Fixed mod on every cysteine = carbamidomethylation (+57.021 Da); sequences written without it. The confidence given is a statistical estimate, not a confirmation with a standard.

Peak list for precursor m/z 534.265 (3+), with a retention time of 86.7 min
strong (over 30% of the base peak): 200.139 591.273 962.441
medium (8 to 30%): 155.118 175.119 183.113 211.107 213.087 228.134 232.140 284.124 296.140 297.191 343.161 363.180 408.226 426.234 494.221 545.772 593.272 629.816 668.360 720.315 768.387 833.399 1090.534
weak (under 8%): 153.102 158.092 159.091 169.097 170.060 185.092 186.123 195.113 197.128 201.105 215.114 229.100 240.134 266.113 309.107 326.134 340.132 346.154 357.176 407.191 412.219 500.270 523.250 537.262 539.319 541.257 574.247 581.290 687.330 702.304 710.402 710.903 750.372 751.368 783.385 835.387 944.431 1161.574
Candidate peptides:
  NLDPAKEIEPMMGR: 99%
Calculated mass: 1599.7749 Da
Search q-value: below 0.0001
Species: Ruegeria pomeroyi
Observed mass: 1599.773 Da
Residues the ladder does not order: N1-L2
Ion assignments: {"158.092": "y1-NH3+", "169.097": "int. PA", "175.119": "y1+", "185.092": "int. DP-CO", "200.139": "a2+", "201.105": "int. PM-CO", "211.107": "b2-NH3+", "213.087": "int. DP", "215.114": "y2-NH3+", "228.134": "b2+", "229.100": "int. PM", "232.140": "y2+", "284.124": "int. DPA", "296.140": "y5++", "297.191": "int. PAK", "326.134": "b3-NH3+", "343.161": "b3+", "346.154": "y3-NH3+", "363.180": "y3+", "412.219": "int. DPAK", "426.234": "int. PAKE", "494.221": "y4+", "500.270": "int. KEIE", "537.262": "y9-NH3++", "539.319": "int. PAKEI", "545.772": "y9++", "574.247": "y5-NH3+", "581.290": "y10++", "591.273": "y5+", "629.816": "y11++", "668.360": "int. PAKEIE", "687.330": "y12++", "702.304": "y6-H2O+", "720.315": "y6+", "750.372": "b7-H2O+", "768.387": "b7+", "833.399": "y7+", "944.431": "y8-H2O+", "962.441": "y8+", "1090.534": "y9+", "1161.574": "y10+"}

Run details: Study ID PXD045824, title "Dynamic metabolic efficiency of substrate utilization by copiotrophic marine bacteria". The study covers Alteromonas macleodii and Ruegeria pomeroyi DSS-3. Experimental condition: strain: DSS-3; material: cells; medium: acetate. Proteolytic enzyme: trypsin. Measured on Orbitrap Fusion.